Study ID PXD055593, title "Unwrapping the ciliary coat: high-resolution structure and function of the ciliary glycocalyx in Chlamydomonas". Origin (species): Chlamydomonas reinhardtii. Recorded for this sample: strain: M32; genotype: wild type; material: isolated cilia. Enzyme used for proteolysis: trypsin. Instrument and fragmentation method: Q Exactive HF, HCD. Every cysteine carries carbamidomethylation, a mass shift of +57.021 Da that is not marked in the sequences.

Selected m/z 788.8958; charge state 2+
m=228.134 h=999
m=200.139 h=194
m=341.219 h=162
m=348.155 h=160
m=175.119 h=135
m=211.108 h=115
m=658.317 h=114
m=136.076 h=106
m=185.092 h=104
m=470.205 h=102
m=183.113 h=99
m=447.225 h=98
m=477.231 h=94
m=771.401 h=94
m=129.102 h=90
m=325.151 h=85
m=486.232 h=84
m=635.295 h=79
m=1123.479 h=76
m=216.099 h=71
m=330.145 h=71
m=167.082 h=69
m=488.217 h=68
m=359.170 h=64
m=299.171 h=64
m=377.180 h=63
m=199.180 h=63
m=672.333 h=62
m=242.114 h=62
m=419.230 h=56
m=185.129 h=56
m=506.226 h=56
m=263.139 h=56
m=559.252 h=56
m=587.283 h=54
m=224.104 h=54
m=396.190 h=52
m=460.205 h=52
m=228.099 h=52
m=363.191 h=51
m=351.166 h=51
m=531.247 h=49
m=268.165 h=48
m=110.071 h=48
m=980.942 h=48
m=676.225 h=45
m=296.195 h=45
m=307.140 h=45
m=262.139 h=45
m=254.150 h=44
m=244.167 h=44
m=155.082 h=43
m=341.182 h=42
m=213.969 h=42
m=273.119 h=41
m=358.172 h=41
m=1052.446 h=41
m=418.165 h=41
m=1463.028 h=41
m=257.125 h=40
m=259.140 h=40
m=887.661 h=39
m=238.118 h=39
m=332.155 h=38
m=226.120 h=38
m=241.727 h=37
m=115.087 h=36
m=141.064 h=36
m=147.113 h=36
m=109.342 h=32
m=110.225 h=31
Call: INILASNTDSANTDK, 99%
Mass error: +1.9 ppm
Share of listed intensity explained: 38%
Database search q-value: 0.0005
Annotated peaks:
y1 +K	147.113
y2 +D	262.139
y3 +T	363.191
y4 +N	477.231
y6 +SA	635.295
y10	1052.446
y11 +A	1123.479
b2 +IN	228.134
b3 +I	341.219
y1-H2O	129.102
y4-NH3	460.205
y5-NH3	531.247
b2-NH3	211.108
a2	200.139
internal ASN	273.119